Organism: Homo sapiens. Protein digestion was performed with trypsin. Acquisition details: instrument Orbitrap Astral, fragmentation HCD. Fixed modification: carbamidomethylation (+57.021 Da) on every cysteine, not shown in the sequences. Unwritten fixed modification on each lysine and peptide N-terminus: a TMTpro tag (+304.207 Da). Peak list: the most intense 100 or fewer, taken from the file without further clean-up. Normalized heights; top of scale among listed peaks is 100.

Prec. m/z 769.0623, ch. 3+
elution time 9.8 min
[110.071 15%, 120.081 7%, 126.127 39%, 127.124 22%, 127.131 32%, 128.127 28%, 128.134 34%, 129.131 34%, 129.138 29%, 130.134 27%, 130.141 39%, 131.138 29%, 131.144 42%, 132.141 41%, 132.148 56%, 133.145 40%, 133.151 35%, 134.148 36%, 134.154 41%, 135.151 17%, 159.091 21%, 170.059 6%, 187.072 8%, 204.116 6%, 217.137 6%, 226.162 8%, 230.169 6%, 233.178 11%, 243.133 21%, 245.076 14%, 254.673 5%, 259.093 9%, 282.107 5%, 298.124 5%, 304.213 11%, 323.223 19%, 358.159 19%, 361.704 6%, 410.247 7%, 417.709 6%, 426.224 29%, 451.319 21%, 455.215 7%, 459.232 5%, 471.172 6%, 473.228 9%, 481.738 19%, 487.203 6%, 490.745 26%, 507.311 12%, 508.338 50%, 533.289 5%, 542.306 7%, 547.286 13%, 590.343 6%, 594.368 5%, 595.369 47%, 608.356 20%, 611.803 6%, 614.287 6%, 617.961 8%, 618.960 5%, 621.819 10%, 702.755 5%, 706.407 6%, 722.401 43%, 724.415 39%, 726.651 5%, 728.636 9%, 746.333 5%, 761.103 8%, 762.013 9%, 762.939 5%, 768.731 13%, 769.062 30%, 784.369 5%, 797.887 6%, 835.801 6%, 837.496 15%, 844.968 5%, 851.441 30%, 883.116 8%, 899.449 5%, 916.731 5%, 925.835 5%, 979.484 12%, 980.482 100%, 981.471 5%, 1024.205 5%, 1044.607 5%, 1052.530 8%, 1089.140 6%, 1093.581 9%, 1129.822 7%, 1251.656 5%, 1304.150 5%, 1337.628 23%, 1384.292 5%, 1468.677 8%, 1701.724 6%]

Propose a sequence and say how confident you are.
  TTTNEELEDMLESGK | 99%

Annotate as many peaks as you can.
980.482 = b6, 132.148 = tag reporter, 508.338 = y2, 595.369 = y3, 722.401 = b4, 131.144 = tag reporter, 132.141 = tag reporter, 134.154 = tag reporter, 133.145 = tag reporter, 724.415 = y4, 126.127 = tag reporter, 130.141 = tag reporter, 134.148 = tag reporter, 133.151 = tag reporter, 129.131 = tag reporter, 128.134 = tag reporter, 127.131 = tag reporter, 769.062 = parent 3+, 851.441 = b5, 129.138 = tag reporter, 131.138 = tag reporter, 128.127 = tag reporter, 130.134 = tag reporter, 1337.628 = b9, 127.124 = tag reporter, 243.133 = internal EL, 451.319 = y1, 608.356 = b3, 358.159 = internal LED, 135.151 = tag reporter, 837.496 = y5, 245.076 = internal ED, 507.311 = b2, 1093.581 = b7, 259.093 = internal EE, 1468.677 = b10, 226.162 = y1 2+, 410.247 = y5-H2O 2+, 487.203 = internal ELED, 590.343 = b3-H2O, 706.407 = y4-H2O, 533.289 = y7-H2O 2+, 254.673 = y2 2+

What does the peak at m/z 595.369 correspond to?
The peak at m/z 595.369 is the ion y3, which here means the last 3 residues (SGK), charge 1+.

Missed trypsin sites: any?
No site was missed.

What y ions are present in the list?
y1, y2, y3, y4 and y5.

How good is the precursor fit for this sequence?
Theoretical m/z = 769.0623, thus error = -0.1 ppm.